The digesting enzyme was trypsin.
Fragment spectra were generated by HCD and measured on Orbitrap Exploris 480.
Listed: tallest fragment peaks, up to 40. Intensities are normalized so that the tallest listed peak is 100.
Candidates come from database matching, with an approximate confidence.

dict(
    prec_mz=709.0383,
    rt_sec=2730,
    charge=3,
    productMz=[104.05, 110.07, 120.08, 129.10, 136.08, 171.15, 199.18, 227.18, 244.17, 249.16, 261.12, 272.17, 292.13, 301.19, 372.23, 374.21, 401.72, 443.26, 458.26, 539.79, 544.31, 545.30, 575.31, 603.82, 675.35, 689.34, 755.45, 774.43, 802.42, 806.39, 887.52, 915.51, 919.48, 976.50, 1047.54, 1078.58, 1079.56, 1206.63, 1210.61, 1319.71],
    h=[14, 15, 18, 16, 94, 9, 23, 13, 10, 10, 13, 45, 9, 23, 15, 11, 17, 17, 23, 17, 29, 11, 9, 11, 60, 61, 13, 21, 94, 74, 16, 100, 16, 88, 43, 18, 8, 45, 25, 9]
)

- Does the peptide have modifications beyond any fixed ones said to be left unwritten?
  No.

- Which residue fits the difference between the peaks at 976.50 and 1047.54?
  The gap equals 71.04 and corresponds to alanine (A), which has a residue mass of 71.04.

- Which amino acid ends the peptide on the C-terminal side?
  Lysine, i.e. K.

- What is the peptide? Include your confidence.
  - RGSPFSGILYAGLMMTAAGPK (confidence 0.99)

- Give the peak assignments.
  915.51 b9+ | 136.08 immonium Y | 802.42 b8+ | 976.50 y10+ | 806.39 y8+ | 689.34 b7+ | 675.35 y7+ | 1206.63 b12+ | 1047.54 y11+ | 544.31 y6+ | 1210.61 y12+ | 301.19 y3+ | 458.26 b9++ | 199.18 internal-IL-CO | 774.43 a8+ | 1078.58 b10+ | 120.08 immonium F | 401.72 b8++ | 443.26 y5+ | 539.79 b10++ | 129.10 y1-H2O+ | 887.52 a9+ | 919.48 y9+ | 372.23 y4+ | 104.05 immonium M | 227.18 internal-IL | 603.82 b12++ | 244.17 y2+ | 575.31 b11++ | 292.13 internal-FSG | 1319.71 b13+

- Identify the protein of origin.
  Phosphoribosylamine--glycine ligase (purD, Q72ET0, Nitratidesulfovibrio vulgaris), residues 260 to 280.